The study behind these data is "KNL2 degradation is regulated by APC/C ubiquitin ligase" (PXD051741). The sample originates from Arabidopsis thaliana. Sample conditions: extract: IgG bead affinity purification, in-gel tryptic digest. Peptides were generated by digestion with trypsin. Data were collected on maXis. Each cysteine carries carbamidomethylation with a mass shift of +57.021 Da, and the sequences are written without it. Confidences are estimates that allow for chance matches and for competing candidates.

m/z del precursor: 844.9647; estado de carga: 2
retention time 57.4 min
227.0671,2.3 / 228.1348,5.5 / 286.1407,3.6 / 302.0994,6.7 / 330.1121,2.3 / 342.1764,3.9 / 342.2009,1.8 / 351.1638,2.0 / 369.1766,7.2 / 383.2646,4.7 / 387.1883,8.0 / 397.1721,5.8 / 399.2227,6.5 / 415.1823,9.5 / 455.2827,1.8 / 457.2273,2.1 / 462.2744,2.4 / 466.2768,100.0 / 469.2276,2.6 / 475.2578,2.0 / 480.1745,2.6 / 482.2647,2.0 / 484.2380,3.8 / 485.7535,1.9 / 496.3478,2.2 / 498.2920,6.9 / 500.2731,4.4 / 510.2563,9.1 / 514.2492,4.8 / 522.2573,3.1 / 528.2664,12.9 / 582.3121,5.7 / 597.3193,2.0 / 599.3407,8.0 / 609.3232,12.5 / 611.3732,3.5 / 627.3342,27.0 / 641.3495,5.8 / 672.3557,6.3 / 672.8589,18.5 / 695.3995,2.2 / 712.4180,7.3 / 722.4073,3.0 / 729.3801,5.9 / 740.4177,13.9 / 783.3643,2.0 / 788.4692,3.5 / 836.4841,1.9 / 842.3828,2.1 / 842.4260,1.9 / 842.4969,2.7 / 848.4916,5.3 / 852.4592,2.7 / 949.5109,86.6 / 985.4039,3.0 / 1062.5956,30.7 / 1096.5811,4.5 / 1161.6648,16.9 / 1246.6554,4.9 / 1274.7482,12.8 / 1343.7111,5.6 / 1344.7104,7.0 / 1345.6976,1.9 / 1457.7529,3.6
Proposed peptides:
1. EDGILVIPTVADPPPR (strong)
Modifications: none | Calculated mass: 1687.9145 Da | Precursor error: +0.2 ppm | Bonds covered: 7 of 15 | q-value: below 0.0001 | Neutral mass: 1687.915 Da | Stretches of unproven order: E1-G3, T9-D12, P13-R16
Annotation: 466.2768 y4; 949.5109 y9; 1062.5956 y10; 627.3342 b6; 1161.6648 y11; 740.4177 b7; 528.2664 b5; 1274.7482 y12; 609.3232 b6-H2O; 415.1823 b4; 510.2563 b5-H2O; 387.1883 a4; 599.3407 a6; 302.0994 b3; 399.2227 DGIL internal; 397.1721 b4-H2O; 383.2646 GILV internal; 500.2731 a5; 484.2380 PTVAD internal; 286.1407 DGI internal; 722.4073 b7-H2O; 852.4592 y8; 227.0671 b2-H2O; 475.2578 y9(2+)